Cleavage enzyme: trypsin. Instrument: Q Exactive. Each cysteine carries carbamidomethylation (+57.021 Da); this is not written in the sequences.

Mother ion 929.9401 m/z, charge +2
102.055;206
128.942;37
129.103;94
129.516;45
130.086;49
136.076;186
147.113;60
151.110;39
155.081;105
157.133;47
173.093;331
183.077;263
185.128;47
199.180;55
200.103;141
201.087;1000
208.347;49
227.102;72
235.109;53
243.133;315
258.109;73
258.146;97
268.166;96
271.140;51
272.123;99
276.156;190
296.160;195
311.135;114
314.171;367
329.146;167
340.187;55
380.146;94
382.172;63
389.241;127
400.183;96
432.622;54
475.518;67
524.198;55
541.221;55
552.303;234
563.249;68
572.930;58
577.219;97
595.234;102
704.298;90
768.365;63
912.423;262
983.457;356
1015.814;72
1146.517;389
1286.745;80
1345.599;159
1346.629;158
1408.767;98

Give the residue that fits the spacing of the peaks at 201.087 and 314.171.
Gap 113.084: leucine or isoleucine (L/I), residue mass 113.084.

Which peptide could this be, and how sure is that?
EALEAGAAYAGSSEYIEK, 99%

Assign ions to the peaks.
147.113 y1
276.156 y2
389.241 y3
552.303 y4
768.365 y6
912.423 y8
983.457 y9
1146.517 y10
201.087 b2
314.171 b3
129.103 y1-H2O
130.086 y1-NH3
258.146 y2-H2O
183.077 b2-H2O
296.160 b3-H2O
102.055 a1
173.093 a2
157.133 AL-CO internal
185.128 AL internal
200.103 AGA internal
235.109 AY internal
243.133 LE internal
258.109 EAG internal
271.140 AGAA internal
329.146 EAGA internal
380.146 SEY internal
136.076 Y immonium

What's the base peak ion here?
The m/z 201.087 peak is b2, meaning the first 2 residues (EA), charge 1+.